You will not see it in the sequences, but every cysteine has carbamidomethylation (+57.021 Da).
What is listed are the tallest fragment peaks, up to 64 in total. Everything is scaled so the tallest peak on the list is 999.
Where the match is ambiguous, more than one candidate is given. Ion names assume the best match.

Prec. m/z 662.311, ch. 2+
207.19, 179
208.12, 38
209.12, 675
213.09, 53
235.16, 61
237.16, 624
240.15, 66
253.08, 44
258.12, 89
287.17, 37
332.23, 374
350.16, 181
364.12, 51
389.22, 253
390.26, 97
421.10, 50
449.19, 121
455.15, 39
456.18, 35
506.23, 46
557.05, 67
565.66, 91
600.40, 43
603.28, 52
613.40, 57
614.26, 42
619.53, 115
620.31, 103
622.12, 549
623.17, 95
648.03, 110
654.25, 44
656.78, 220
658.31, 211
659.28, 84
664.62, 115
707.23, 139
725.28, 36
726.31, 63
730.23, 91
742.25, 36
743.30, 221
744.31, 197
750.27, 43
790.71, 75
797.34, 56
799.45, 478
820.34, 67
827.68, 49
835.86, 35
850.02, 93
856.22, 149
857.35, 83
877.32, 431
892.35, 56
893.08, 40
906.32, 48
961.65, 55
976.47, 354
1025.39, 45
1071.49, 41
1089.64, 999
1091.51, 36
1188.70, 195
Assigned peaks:
y9+: 1089.64
a2+: 207.19
y2-H2O+: 258.12
a7+: 820.34
y6+: 726.31
b2+: 235.16
y7+: 797.34
b3+: 364.12
y9-H2O+: 1071.49
Best hit: SFEYASYLSEK, 0.90
Mods: none; Formula: C61H86N12O21; Calculated mass: 1322.6030 Da; Intensity explained: 17%; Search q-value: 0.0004; Organism: Bacillus subtilis

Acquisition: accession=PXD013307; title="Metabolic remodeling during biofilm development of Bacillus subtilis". The analysed material came from Bacillus subtilis subsp. subtilis NCIB 3610 = ATCC 6051 = DSM 10. Conditions of this sample: strain: NCIB 3610; material: pellicle biofilm cells; time: 32 h. Digestion: trypsin. Fragmentation = HCD. Fragment tolerance: 0.5 m/z.